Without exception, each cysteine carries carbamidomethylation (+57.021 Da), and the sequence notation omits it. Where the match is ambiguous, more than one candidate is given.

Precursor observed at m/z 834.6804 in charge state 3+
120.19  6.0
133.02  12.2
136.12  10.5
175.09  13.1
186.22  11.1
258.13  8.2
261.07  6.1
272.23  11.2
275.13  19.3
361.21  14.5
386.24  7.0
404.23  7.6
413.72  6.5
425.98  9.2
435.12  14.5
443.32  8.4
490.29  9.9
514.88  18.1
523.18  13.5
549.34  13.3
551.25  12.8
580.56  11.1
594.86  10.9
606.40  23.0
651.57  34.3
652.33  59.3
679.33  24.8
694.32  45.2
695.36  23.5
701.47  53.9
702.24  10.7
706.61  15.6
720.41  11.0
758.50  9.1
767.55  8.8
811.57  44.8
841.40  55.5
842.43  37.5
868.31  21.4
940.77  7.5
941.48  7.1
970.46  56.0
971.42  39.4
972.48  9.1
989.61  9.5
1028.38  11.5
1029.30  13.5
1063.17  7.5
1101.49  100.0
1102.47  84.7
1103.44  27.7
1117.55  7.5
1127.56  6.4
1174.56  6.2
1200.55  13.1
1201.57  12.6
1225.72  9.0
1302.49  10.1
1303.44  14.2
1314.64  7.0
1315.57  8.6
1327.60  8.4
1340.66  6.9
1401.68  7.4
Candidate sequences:
1. HHEFTSECCNVMEFGFESVR 99%
Mods: only the fixed ones
Formula: C106H152N30O35S3
Theoretical neutral mass: 2501.0199 Da
Mass error: -0.2 ppm
Bond coverage: 14 of 19
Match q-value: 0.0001
From protein: Beta-crystallin A4 (cryba4, Q52JI7)
Species: Danio rerio
Measured neutral mass: 2501.019 Da
Order not shown by the fragments: T5-E7, G15-F16, S18-V19
Ion assignments:
120.19  6.0 immonium F
133.02  12.2 unknown
136.12  10.5 unknown
175.09  13.1 y1
186.22  11.1 unknown
258.13  8.2 unknown
261.07  6.1 unknown
272.23  11.2 unknown
275.13  19.3 b2
361.21  14.5 y3
386.24  7.0 b3-H2O
404.23  7.6 b3
413.72  6.5 unknown
425.98  9.2 unknown
435.12  14.5 b10³⁺ or b7²⁺
443.32  8.4 unknown
490.29  9.9 y4
514.88  18.1 b8²⁺
523.18  13.5 a4
549.34  13.3 unknown
551.25  12.8 b4
580.56  11.1 unknown
594.86  10.9 b9²⁺
606.40  23.0 unknown
651.57  34.3 b10²⁺
652.33  59.3 unknown
679.33  24.8 unknown
694.32  45.2 y6
695.36  23.5 y6 M+1
701.47  53.9 b11²⁺
702.24  10.7 unknown
706.61  15.6 unknown
720.41  11.0 unknown
758.50  9.1 unknown
767.55  8.8 unknown
811.57  44.8 unknown
841.40  55.5 y7
842.43  37.5 y7 M+1
868.31  21.4 b7
940.77  7.5 unknown
941.48  7.1 unknown
970.46  56.0 y8
971.42  39.4 y8 M+1
972.48  9.1 unknown
989.61  9.5 unknown
1028.38  11.5 b8
1029.30  13.5 unknown
1063.17  7.5 unknown
1101.49  100.0 y9
1102.47  84.7 y9 M+1
1103.44  27.7 unknown
1117.55  7.5 unknown
1127.56  6.4 unknown
1174.56  6.2 unknown
1200.55  13.1 y10
1201.57  12.6 unknown
1225.72  9.0 unknown
1302.49  10.1 b10
1303.44  14.2 unknown
1314.64  7.0 y11
1315.57  8.6 unknown
1327.60  8.4 unknown
1340.66  6.9 unknown
1401.68  7.4 b11

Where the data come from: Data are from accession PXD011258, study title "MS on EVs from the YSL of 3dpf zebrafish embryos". Sample species: Danio rerio. The sample: material: extracellular vesicles. Cleaved with trypsin. For these measurements the instrument was LTQ Orbitrap and fragmentation was done by HCD. Low-resolution MS/MS; allow 0.5 m/z on fragment masses.